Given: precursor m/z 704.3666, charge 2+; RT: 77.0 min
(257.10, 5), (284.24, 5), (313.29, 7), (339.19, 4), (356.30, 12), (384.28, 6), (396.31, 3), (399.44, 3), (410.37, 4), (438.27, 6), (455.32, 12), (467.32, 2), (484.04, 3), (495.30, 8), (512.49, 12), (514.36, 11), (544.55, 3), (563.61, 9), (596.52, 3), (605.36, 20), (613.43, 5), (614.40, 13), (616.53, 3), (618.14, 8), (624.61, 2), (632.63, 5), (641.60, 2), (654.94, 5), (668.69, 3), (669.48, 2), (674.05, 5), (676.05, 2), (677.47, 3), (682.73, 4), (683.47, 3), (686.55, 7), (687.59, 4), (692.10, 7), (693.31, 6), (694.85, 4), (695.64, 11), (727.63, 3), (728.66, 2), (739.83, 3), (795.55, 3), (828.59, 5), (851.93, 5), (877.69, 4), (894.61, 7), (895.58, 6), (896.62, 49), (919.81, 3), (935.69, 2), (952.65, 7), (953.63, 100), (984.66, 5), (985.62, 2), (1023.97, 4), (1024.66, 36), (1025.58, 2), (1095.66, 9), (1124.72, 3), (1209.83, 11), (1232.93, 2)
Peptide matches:
#1 VVNAAGPWVDDVR(+10) (prob. 99%)
Modified residues: a heavy SILAC label on R13; Formula: C56[13C]6H96N14[15N]4O19; Monoisotopic mass: 1406.7182 Da; Error: +0.3 ppm; Share of listed intensity explained: 66%; Cleavages seen: 10 of 12; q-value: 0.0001; Species: Staphylococcus aureus; Neutral mass: 1406.719 Da; Residues the ladder does not order: P7-W8, V12-R13
Peak annotations:
y8: 953.63
y7: 896.62
y9: 1024.66
y11^2: 605.36
b6: 512.49
a4: 356.30
b5: 455.32
precursor-18^2: 695.64
y4: 514.36
y11: 1209.83
y10: 1095.66
b6-17: 495.30
b9: 894.61
b3: 313.29
b4: 384.28
b5-17: 438.27
y5: 613.43
y2: 284.24
y12^2: 654.94
b11: 1124.72
b8: 795.55
y3: 399.44
y9 iso1: 1025.58

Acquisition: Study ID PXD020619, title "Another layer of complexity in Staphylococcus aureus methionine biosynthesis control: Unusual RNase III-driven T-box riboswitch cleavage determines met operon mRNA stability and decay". organism=Staphylococcus aureus subsp. aureus str. Newman. Digestion was done with trypsin. MS/MS fragmentation: CID. The fragment scans are low resolution (about ±0.5 m/z).